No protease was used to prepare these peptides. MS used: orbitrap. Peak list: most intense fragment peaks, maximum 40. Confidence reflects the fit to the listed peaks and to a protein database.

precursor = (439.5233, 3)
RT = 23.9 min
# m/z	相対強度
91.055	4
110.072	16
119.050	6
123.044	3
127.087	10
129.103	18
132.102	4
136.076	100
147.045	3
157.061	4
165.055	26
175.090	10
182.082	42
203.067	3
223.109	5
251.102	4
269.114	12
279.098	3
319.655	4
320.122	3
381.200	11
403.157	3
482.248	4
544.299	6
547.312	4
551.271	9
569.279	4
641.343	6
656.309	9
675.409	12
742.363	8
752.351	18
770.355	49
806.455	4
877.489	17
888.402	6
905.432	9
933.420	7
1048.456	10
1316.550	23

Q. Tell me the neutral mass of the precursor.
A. By the relation M = (m/z − 1.00728) × 3, M is 1315.548 Da.

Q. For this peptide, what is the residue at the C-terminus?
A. Y (tyrosine).

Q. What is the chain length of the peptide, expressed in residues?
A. 11 residues in total.

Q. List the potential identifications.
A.
#1 RSHTSSNYDSY, 0.99

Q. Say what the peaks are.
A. [(110.072, "Imm-H"), (136.076, "Imm-Y"), (182.082, "y1"), (203.067, "internal DS"), (251.102, "y2-H2O"), (269.114, "y2"), (279.098, "internal YD"), (319.655, "b6-H2O²⁺"), (381.200, "b3"), (482.248, "b4"), (551.271, "b5-H2O"), (569.279, "b5"), (656.309, "b6"), (742.363, "a7"), (752.351, "b7-H2O"), (770.355, "b7"), (933.420, "b8"), (1048.456, "b9"), (1316.550, "prec")]